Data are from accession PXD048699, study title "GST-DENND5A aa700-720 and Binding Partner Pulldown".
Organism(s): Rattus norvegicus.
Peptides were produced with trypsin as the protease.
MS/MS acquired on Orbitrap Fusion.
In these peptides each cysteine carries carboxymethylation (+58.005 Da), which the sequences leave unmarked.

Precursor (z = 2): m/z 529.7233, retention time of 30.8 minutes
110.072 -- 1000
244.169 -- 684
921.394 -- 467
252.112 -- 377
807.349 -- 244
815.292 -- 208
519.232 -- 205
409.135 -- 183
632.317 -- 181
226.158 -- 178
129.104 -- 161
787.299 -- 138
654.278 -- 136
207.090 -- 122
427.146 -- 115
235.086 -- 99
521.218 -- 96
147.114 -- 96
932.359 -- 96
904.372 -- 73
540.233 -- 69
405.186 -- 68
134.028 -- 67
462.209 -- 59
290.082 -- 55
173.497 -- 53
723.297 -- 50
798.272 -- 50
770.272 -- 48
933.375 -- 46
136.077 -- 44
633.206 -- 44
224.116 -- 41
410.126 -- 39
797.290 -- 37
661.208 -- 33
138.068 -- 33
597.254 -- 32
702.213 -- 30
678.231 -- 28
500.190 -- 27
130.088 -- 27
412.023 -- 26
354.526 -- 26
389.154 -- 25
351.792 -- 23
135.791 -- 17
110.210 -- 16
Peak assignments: -
Hits: not identified
Measured neutral mass: 1057.432 Da